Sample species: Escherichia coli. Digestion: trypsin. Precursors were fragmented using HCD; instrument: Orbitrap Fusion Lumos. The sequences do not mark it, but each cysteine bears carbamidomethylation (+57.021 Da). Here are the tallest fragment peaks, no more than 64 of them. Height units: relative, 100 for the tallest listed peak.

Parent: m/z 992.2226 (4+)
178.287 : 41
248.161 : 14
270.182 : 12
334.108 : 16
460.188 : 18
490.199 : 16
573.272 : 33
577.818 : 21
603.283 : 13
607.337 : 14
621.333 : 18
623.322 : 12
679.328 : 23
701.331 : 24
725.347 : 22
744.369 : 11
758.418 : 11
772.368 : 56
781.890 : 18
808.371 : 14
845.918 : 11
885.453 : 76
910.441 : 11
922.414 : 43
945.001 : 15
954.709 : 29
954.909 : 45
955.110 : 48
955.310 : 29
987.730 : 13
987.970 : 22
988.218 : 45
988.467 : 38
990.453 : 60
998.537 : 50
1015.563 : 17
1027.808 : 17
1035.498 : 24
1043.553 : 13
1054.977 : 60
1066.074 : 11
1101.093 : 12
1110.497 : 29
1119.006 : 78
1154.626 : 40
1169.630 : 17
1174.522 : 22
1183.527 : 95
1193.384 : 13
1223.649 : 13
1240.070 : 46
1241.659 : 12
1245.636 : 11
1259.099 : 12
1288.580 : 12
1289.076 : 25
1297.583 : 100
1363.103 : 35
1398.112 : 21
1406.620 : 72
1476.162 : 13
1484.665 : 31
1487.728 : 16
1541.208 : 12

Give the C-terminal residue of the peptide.
Lysine, K.

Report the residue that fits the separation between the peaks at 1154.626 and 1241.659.
Gap 87.033: serine (S), residue mass 87.032.

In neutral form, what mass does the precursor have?
Computed: 3964.861 Da. Method: (m/z − 1.00728) × 4.

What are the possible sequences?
{"MGAEAIQALLK[Formyl]SMDLEQECEQLREELNETNSETK": "strong"}

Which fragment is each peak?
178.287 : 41 [?]
248.161 : 14 [y2]
270.182 : 12 [LK[Formyl] internal]
334.108 : 16 [SMD internal]
460.188 : 18 [b5]
490.199 : 16 [K[Formyl]SMD internal]
573.272 : 33 [b6]
577.818 : 21 [b11 2+]
603.283 : 13 [?]
607.337 : 14 [?]
621.333 : 18 [b12 2+]
623.322 : 12 [?]
679.328 : 23 [y6]
701.331 : 24 [b7]
725.347 : 22 [y12 2+]
744.369 : 11 [b14 2+]
758.418 : 11 [?]
772.368 : 56 [b8]
781.890 : 18 [y13 2+]
808.371 : 14 [y7]
845.918 : 11 [y14 2+]
885.453 : 76 [b9]
910.441 : 11 [y15 2+]
922.414 : 43 [y8]
945.001 : 15 [?]
954.709 : 29 [?]
954.909 : 45 [?]
955.110 : 48 [?]
955.310 : 29 [?]
987.730 : 13 [?]
987.970 : 22 [precursor-NH3 4+]
988.218 : 45 [precursor-NH3 4+ M+1]
988.467 : 38 [precursor-NH3 4+ M+2]
990.453 : 60 [y16 2+]
998.537 : 50 [b10]
1015.563 : 17 [?]
1027.808 : 17 [y25 3+]
1035.498 : 24 [y9]
1043.553 : 13 [?]
1054.977 : 60 [y17 2+]
1066.074 : 11 [?]
1101.093 : 12 [?]
1110.497 : 29 [y18-NH3 2+]
1119.006 : 78 [y18 2+]
1154.626 : 40 [b11]
1169.630 : 17 [?]
1174.522 : 22 [y19-H2O 2+]
1183.527 : 95 [y19 2+]
1193.384 : 13 [?]
1223.649 : 13 [b12-H2O]
1240.070 : 46 [y20 2+]
1241.659 : 12 [b12]
1245.636 : 11 [?]
1259.099 : 12 [b22 2+]
1288.580 : 12 [y21-H2O 2+]
1289.076 : 25 [y21-NH3 2+]
1297.583 : 100 [y21 2+]
1363.103 : 35 [y22 2+]
1398.112 : 21 [y23-NH3 2+]
1406.620 : 72 [y23 2+]
1476.162 : 13 [y24-NH3 2+]
1484.665 : 31 [y24 2+]
1487.728 : 16 [b14]
1541.208 : 12 [y25 2+]

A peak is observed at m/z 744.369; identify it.
m/z 744.369, ion b14 2+, the first 14 residues (MGAEAIQALLKSMD), charge 2+.

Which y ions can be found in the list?
y2, y6, y7, y8, y9, y12, y13, y14, y15, y16, y17, y18, y19, y20, y21, y22, y23, y24 and y25.

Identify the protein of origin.
DNA-directed RNA polymerase subunit beta' (rpoC, P0A8T8), residues 180 to 213.